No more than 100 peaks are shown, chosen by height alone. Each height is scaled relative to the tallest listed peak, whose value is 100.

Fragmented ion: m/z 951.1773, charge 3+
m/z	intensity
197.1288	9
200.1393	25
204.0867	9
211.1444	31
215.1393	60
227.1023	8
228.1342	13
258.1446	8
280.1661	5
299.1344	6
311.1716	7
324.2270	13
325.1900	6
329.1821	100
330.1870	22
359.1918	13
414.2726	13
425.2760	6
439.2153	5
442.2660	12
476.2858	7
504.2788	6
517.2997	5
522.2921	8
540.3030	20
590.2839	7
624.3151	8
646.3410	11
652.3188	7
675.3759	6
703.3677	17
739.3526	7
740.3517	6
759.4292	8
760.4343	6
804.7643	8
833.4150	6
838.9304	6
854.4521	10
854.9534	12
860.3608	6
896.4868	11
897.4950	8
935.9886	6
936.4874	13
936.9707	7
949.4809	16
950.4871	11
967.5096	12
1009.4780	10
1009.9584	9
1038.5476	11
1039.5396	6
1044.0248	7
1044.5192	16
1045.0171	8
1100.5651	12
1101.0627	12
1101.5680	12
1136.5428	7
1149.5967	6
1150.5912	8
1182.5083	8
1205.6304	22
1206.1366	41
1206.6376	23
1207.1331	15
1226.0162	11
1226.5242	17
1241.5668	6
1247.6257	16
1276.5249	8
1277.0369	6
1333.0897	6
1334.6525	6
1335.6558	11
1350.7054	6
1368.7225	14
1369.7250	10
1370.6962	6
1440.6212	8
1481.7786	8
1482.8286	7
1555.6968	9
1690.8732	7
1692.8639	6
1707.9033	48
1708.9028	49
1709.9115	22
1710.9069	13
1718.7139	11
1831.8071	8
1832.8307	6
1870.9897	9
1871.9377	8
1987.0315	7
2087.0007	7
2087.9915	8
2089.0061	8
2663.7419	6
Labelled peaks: y4 (517.2997), y5 +E (646.3410), y6 +L (759.4292), y7 +H (896.4868), y8 +A (967.5096), y9 +A (1038.5476), y12 +TTQ (1368.7225), y13 +L (1481.7786), y15 +PE (1707.9033), y15++ (854.4521), y16 +Y (1870.9897), y16++ (935.9886), y18 +TD (2087.0007), y18++ (1044.0248), y19++ +L (1100.5651), y21++ +PI (1205.6304), b2 +TL (215.1393), b3 +N (329.1821), b4 +I (442.2660), b12 (1370.6962), y2-NH3 (258.1446), y10-NH3 (1149.5967), y12-H2O (1350.7054), y15-NH3 (1690.8732), b2-H2O (197.1288), b3-H2O (311.1716), b5-NH3 (522.2921), a4 (414.2726), int(LN-CO) (200.1393), int(IP) (211.1444), int(PE) (227.1023), int(LN) (228.1342), int(IPI) (324.2270), int(NIP) (325.1900), int(PILT) (425.2760), int(PILTD) (540.3030), int(PILTDY) (703.3677), b3 M+1 (330.1870), y6 M+1 (760.4343), y15++ M+1 (854.9534), y7 M+1 (897.4950), y19++ M+1 (1101.0627), y19++ M+2 (1101.5680), y10-NH3 M+1 (1150.5912), y21++ M+1 (1206.1366), y21++ M+2 (1206.6376), y21++ M+3 (1207.1331), y12 M+1 (1369.7250), y15 M+1 (1708.9028), y15 M+2 (1709.9115), y15 M+3 (1710.9069), y18 M+1 (2087.9915), y18 M+2 (2089.0061)
Proposed peptide: TLNIPILTDYPELTTQAAHLEELQK, near certain, 99%
Formula: C128H207N31O42; Theoretical neutral mass: 2850.5015 Da; Error: +3.0 ppm; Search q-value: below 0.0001; Order not shown by the fragments: T1-L2, P5-I6, T8-D9, P11-E12, T14-Q16, E22-K25

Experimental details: Protease used: trypsin. Fragmentation mode: HCD.